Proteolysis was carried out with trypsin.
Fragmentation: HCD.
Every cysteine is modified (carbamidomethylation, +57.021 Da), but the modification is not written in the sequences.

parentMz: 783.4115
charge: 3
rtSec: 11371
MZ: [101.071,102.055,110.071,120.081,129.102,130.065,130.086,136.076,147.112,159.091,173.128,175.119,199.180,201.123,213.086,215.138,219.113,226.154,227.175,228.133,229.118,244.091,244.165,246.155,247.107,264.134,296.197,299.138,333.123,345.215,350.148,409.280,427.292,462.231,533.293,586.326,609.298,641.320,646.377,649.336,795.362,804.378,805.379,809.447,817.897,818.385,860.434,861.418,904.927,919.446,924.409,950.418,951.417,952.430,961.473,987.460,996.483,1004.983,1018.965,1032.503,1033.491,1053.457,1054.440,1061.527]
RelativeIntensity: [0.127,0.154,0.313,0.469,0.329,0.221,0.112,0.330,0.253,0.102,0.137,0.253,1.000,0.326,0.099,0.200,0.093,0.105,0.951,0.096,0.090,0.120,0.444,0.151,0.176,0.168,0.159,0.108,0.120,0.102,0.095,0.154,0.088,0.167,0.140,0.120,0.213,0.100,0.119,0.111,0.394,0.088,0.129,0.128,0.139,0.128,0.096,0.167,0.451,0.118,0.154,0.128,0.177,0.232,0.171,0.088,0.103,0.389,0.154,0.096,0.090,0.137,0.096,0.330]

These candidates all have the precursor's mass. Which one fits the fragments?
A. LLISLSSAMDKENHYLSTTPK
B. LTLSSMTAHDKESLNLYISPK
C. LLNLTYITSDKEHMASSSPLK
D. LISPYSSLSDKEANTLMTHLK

LLISLSSAMDKENHYLSTTPK, choice A. Match counts for b and y ions: 14 for A, 4 for B, 4 for C and 4 for D.

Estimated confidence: 99%
Ions assigned: 102.055 is E immonium | 110.071 is H immonium | 129.102 is y1-H2O | 130.086 is y1-NH3 | 136.076 is Y immonium | 147.112 is y1 | 173.128 is internal IS-CO | 199.180 is a2 | 201.123 is internal IS | 226.154 is y2-H2O | 227.175 is b2 | 244.091 is internal EN | 244.165 is y2 | 345.215 is y3 | 409.280 is b4-H2O | 427.292 is b4 | 533.293 is y5 | 646.377 is y6 | 809.447 is y7 | 817.897 is y14^2+ | 861.418 is y15^2+ | 904.927 is y16^2+ | 961.473 is y17^2+ | 996.483 is y18-NH3^2+ | 1004.983 is y18^2+ | 1061.527 is y19^2+